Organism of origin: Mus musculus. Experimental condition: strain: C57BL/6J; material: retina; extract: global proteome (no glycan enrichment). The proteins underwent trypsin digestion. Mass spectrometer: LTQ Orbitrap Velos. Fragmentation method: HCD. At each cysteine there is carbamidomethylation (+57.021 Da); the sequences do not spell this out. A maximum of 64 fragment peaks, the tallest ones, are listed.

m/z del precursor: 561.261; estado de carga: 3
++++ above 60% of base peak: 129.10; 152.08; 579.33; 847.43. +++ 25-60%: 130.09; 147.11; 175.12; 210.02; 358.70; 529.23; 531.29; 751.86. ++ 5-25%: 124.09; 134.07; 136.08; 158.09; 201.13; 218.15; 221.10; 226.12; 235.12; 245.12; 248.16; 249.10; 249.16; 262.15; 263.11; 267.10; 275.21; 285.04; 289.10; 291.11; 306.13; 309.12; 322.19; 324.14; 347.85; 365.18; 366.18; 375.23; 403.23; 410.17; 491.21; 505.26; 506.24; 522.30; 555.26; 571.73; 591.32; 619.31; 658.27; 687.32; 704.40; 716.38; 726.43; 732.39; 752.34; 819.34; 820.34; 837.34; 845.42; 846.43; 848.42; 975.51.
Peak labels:
mz,ion
175.12,y1
262.15,y2
375.23,y3
522.30,y4
579.33,y5
716.38,y6
358.70,y6++
845.42,y7
687.32,y11++
751.86,y12++
309.12,b2
837.34,b6
158.09,y1-NH3
245.12,y2-NH3
291.11,b2-H2O
819.34,b6-H2O
820.34,b6-NH3
571.73,b9-H2O++
152.08,a1
410.17,a3
555.26,prec-H2O+++
529.23,int. ERQD
Peptide: [+42.0106]-HEERQDEHGFISR
Probability: 90%
PTMs: acetylation on the N-terminus | Formula: C70H104N24O25 | Calculated mass: 1680.7604 Da | Intensity explained: 42% | Cleavages seen: 9 of 12 | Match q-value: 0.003 | Protein: Alpha-crystallin B chain (Cryab, P23927) | Residues: 104-116 | Protein's organism: Mus musculus | Precursor neutral mass: 1680.761 Da